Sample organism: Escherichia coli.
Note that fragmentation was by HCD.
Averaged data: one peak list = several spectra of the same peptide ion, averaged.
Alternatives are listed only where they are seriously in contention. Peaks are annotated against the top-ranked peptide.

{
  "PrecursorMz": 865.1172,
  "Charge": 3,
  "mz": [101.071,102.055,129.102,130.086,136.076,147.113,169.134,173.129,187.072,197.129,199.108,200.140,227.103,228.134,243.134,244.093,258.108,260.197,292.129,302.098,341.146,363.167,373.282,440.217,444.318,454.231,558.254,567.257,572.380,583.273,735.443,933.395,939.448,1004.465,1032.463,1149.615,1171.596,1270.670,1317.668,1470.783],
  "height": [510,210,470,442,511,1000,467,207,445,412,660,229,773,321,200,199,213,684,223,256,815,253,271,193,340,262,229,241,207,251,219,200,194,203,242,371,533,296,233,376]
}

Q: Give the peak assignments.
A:
147.113,y1
341.146,int PEN
227.103,int PE
260.197,y2
199.108,int PE-28
1171.596,y10
136.076,immonium Y
101.071,immonium Q
129.102,y1-18
169.134,a2
130.086,y1-17
197.129,b2
1470.783,y13
444.318,y4
228.134,int NL
1270.670,y11
373.282,y3
454.231,int PENL
363.167,int YQA
583.273,int PENLE
200.140,int NL-28
292.129,int YQ
735.443,y6
258.108,int EQ
102.055,immonium E
572.380,y5
243.134,int LE
244.093,int EN
939.448,b8
440.217,b4

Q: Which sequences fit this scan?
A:
1. VPENLEEQAISLVGEDLYQALIK with a sodium ion in place of a proton (+21.982 Da) (unlocalised): very high, 99%

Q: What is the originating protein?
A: UDP-galactopyranose mutase (glf, P37747), residues 127 to 149.